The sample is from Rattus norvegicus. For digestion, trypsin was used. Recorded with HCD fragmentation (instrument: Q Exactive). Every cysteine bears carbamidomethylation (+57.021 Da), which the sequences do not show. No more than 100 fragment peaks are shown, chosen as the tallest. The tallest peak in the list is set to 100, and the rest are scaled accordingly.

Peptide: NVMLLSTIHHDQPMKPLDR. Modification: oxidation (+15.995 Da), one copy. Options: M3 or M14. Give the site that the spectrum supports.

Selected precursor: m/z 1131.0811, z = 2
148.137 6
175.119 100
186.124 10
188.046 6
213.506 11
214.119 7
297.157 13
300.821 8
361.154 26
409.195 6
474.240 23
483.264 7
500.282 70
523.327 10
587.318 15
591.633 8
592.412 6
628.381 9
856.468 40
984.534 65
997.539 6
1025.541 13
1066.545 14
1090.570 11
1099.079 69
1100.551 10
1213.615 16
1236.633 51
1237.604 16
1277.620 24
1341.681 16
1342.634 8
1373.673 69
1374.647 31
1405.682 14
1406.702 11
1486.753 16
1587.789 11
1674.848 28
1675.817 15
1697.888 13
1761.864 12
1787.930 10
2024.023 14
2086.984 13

The modification sits at M3, so the peptide is NVM(ox)LLSTIHHDQPMKPLDR. What is seen for y8 at 984.534, y10 at 1236.633 and y11 at 1373.673 fits M3 and does not fit M14.

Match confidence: very strong, 99%
Peak assignments:
175.119	y1
186.124	a2
214.119	b2
297.157	b3-CH4SO
361.154	b3
474.240	b4
483.264	y4-NH3
500.282	y4
523.327	b5-CH4SO
587.318	b5
628.381	y5
856.468	y7
984.534	y8
1025.541	b9
1099.079	prec-CH4SO 2+
1236.633	y10
1277.620	b11
1341.681	b12-CH4SO
1373.673	y11
1405.682	b12
1486.753	y12
1587.789	y13
1674.848	y14
1697.888	b15-CH4SO
1761.864	b15
1787.930	y15